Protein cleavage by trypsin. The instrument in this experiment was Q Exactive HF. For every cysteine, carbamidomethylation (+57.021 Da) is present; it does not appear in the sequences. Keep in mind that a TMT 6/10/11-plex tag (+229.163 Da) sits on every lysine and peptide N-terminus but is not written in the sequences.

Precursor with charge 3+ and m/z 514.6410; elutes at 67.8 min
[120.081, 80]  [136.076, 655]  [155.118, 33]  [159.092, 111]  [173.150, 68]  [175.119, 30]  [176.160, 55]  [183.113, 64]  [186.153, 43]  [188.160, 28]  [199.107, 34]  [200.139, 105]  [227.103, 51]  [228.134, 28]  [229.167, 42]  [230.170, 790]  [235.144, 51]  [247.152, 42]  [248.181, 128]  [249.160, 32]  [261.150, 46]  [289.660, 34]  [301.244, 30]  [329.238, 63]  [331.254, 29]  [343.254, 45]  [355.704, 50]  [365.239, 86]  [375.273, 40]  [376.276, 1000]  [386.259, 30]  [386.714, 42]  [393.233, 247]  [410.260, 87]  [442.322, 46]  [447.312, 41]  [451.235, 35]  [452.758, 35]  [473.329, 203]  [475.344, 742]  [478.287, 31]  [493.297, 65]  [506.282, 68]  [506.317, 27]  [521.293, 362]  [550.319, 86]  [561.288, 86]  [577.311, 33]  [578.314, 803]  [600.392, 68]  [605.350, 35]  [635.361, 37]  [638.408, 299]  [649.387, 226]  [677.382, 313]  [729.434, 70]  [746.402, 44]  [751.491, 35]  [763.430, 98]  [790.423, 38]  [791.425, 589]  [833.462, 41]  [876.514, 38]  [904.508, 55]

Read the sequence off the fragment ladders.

Precursor m/z = 514.6410, charge = 3+, neutral mass = 1540.901 Da.

y ions: C-terminus first, starting mass water plus a proton (19.018):
y1 376.276: +357.258 = K(+229.16)
y2 475.344: +99.068 = V
y3 638.408: +163.064 = Y
y4 751.491: +113.083 = L/I
Interval from the last y ion to the full peptide (MH+): 790.42 = a gap (residues unknown)

b fragments, read from the N-terminus, starting with one proton (1.007):
b1 393.233: +392.226 = Y with the terminal +229.16
b2 521.293: +128.060 = Q
b3 578.314: +57.021 = G
b4 677.382: +99.068 = V
b5 791.425: +114.043 = N
b6 904.508: +113.083 = L/I
Step from the final b ion to the whole peptide (MH+ - H2O): 619.39 = a gap (residues unknown)

The matched peptide is YQGVNLYVK, calculated mass 1540.902 Da. The masses do not tell L from I, so that choice is not read from the ladders.

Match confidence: 99%
Peak assignments: 136.076 [imm(Y)] | 200.139 [NL-CO internal] | 228.134 [NL internal] | 230.170 [whole tag] | 365.239 [a1] | 376.276 [y1] | 393.233 [b1] | 475.344 [y2] | 493.297 [a2] | 521.293 [b2] | 550.319 [a3] | 561.288 [b3-NH3] | 578.314 [b3] | 638.408 [y3] | 649.387 [a4] | 677.382 [b4] | 751.491 [y4] | 763.430 [a5] | 791.425 [b5] | 876.514 [a6] | 904.508 [b6]